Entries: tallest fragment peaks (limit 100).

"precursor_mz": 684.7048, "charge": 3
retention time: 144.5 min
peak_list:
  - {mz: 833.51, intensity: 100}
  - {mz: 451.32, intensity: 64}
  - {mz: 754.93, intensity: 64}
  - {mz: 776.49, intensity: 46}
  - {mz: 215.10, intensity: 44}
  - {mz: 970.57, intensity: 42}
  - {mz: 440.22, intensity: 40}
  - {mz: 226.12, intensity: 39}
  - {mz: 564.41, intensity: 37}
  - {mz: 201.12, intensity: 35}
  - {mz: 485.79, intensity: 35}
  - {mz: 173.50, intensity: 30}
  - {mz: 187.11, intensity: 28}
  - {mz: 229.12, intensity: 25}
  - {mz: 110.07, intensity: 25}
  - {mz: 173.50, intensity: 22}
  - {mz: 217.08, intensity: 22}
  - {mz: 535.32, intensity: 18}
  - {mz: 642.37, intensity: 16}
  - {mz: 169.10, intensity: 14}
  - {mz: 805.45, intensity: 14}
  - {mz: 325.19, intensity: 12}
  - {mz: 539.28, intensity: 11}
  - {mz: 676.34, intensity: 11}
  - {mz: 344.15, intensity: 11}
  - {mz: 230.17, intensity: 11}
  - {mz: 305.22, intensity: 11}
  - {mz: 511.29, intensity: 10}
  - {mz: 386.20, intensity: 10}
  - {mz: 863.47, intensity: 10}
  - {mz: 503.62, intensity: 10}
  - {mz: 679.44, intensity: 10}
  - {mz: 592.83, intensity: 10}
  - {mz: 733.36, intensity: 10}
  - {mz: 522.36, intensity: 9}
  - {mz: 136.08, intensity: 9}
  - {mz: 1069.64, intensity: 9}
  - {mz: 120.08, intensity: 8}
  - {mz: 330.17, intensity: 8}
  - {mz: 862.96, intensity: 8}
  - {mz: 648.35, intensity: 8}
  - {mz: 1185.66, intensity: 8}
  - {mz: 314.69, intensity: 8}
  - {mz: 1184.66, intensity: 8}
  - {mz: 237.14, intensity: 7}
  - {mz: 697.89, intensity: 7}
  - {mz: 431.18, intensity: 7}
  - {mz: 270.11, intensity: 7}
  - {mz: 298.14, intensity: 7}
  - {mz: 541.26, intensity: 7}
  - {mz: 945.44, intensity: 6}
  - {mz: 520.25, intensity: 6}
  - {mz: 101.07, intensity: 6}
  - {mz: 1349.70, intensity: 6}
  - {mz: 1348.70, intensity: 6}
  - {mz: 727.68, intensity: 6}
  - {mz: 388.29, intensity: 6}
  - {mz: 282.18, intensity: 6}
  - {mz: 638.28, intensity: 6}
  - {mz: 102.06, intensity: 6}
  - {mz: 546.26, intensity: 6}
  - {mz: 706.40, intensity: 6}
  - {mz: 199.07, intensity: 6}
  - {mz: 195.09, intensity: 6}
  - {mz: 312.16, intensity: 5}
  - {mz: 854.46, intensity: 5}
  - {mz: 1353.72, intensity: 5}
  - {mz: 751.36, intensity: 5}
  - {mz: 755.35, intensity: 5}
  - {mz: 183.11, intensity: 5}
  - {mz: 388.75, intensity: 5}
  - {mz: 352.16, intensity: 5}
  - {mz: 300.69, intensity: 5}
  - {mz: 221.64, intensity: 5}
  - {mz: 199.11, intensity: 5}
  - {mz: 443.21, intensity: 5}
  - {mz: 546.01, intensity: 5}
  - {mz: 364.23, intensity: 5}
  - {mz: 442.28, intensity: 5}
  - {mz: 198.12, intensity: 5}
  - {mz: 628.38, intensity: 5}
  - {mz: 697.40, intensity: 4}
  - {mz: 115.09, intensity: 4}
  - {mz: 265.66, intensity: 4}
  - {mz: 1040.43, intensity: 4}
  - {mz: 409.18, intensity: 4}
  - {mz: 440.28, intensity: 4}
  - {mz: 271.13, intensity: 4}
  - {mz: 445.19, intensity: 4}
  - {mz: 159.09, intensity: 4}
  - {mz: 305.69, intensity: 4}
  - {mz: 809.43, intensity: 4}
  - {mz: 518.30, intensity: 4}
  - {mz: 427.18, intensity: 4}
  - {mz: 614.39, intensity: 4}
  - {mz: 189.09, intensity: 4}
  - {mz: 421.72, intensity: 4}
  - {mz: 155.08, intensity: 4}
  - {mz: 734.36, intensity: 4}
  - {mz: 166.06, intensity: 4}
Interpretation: VDIDTPQVDVHGPDLK[TMTpro] [99%]
Elemental formula: C84[13C]7H147N21[15N]2O30
Error: +3.2 ppm
Protein match: AHNAK nucleoprotein (Ahnak, E9Q616)
Taxon: Mus musculus
Precursor neutral mass: 2051.093 Da
Order not shown by the fragments: V1-D2
Fragment assignments: 451.32 [y1] | 564.41 [y2] | 679.44 [y3] | 776.49 [y4] | 388.75 [y4(2+)] | 833.51 [y5] | 970.57 [y6] | 485.79 [y6(2+)] | 1069.64 [y7] | 535.32 [y7(2+)] | 1184.66 [y8] | 592.83 [y8(2+)] | 642.37 [y9(2+)] | 706.40 [y10(2+)] | 754.93 [y11(2+)] | 805.45 [y12(2+)] | 862.96 [y13(2+)] | 215.10 [b2] | 443.21 [b4] | 697.40 [y10-H2O(2+)] | 697.89 [y10-NH3(2+)] | 854.46 [y13-NH3(2+)] | 751.36 [b7-H2O] | 187.11 [a2] | 155.08 [internal GP] | 189.09 [internal DT-CO] | 195.09 [internal HG] | 198.12 [internal PQ-CO] | 199.07 [internal DT-H2O] | 199.11 [internal TP] | 201.12 [internal DI-CO] | 217.08 [internal DT] | 226.12 [internal PQ] | 229.12 [internal DI] | 237.14 [internal VH] | 270.11 [internal GPD] | 312.16 [internal IDT-H2O] | 325.19 [internal PQV] | 330.17 [internal IDT] | 344.15 [internal DID] | 352.16 [internal DVH] | 409.18 [internal DVHG] | 440.22 [internal PQVD] | 445.19 [internal DIDT] | 539.28 [internal PQVDV] | 676.34 [internal PQVDVH] | 101.07 [imm(Q)] | 110.07 [imm(H)] | 305.22 [tag ion] | 863.47 [y13(2+) M+1] | 1185.66 [y8 M+1]

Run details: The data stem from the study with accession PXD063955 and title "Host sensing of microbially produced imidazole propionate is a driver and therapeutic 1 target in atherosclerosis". Sample source (organism): Mus musculus. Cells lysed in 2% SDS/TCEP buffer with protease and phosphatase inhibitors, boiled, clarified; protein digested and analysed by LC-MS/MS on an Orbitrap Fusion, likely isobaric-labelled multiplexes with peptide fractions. Protein digestion was performed with trypsin. The mass spectrometer used was Orbitrap Fusion, with HCD as the fragmentation method.